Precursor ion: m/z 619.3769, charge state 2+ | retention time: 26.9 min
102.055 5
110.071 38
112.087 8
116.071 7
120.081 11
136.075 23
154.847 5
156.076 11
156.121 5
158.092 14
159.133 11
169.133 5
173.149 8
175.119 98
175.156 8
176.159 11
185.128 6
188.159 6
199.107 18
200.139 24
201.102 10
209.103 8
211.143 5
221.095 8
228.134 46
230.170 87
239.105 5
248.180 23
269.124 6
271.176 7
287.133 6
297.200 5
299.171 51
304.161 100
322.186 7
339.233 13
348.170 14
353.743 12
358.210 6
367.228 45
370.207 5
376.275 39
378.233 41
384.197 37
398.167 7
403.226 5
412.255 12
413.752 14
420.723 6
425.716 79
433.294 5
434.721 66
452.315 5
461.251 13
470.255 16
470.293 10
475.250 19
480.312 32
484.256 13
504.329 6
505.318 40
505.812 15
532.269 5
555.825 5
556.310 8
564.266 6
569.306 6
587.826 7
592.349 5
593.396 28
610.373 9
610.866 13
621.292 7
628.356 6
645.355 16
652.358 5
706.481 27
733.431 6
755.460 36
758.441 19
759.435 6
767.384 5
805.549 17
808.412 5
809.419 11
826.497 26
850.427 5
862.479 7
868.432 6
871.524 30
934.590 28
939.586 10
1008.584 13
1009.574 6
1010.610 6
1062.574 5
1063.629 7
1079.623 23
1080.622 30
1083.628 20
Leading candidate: (+229.16)-HLILVEER
Est. probability: 0.99
Close rivals: none in contention
Mods: a TMT 6/10/11-plex tag on the N-terminus; Elemental formula: C53[13C]4H97N14[15N]O15; Mass error: -0.1 ppm; Matched intensity: 38%; Backbone bonds with an ion: 7 of 7; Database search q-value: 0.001; Protein: Periplasmic chaperone PpiD (DQK91_00200, A0A6P1ZM27); Organism: Oceanidesulfovibrio marinus; Specificity: one end was not made by the enzyme; Order not fixed by the main ion series: none
Interpreted peaks: 175.119 y1, 304.161 y2, 532.269 y4, 645.355 y5, 758.441 y6, 871.524 y7, 367.228 b1, 480.312 b2, 593.396 b3, 706.481 b4, 353.743 b4^2, 805.549 b5, 934.590 b6, 1063.629 b7, 158.092 y1-NH3, 287.133 y2-NH3, 339.233 a1, 452.315 a2, 610.373 p-H2O^2, 610.866 p-NH3^2, 102.055 imm E, 110.071 imm H, 112.087 imm R-NH3, 230.170 intact tag

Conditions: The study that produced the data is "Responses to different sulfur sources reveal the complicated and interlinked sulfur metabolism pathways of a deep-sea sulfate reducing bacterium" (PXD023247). The sample was sourced from Oceanidesulfovibrio marinus. Recorded for this sample: run type: fraction series; strain: CS1; material: cells. The digesting enzyme was trypsin. Acquisition details: instrument Q Exactive Plus, fragmentation HCD.